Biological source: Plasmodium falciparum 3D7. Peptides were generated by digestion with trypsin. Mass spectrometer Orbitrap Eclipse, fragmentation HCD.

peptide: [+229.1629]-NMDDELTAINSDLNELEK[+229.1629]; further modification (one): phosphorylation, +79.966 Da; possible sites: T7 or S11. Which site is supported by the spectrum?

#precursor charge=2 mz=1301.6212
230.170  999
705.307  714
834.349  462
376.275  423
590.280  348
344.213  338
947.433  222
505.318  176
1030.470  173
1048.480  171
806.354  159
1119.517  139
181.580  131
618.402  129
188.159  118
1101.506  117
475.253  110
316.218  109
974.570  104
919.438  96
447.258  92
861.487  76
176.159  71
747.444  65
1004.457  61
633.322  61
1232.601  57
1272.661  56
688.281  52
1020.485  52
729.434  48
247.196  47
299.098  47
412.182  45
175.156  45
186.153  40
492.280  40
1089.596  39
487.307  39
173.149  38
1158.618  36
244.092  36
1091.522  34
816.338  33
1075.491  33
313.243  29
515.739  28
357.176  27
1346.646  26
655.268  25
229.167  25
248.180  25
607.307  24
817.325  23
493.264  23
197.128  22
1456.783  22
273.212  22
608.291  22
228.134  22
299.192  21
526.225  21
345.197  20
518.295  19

What is seen for b7 at 1048.480, b8 at 1119.517 and b9 at 1232.601 fits S11 and does not fit T7. The modification resides on S11; written in full, [+229.1629]-NMDDELTAINS[+79.9663]DLNELEK[+229.1629].

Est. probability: 99%
Assigned peaks: internal-IN at 228.134, whole tag at 230.170, internal-NE at 244.092, a1 at 316.218, b1 at 344.213, internal-LNE at 357.176, y1 at 376.275, a2 at 447.258, b2 at 475.253, y2-H2O at 487.307, y2 at 505.318, b3 at 590.280, y3 at 618.402, b4-NH3 at 688.281, b4 at 705.307, y4-H2O at 729.434, y4 at 747.444, a5 at 806.354, b5-H2O at 816.338, b5-NH3 at 817.325, b5 at 834.349, y5 at 861.487, a6 at 919.438, b6 at 947.433, y6 at 974.570, a7 at 1020.485, b7-H2O at 1030.470, b7 at 1048.480, y7 at 1089.596, a8 at 1091.522, b8-H2O at 1101.506, b8 at 1119.517, y8-H3PO4 at 1158.618, b9 at 1232.601, y9-H3PO4 at 1272.661, b10 at 1346.646, y11-H3PO4 at 1456.783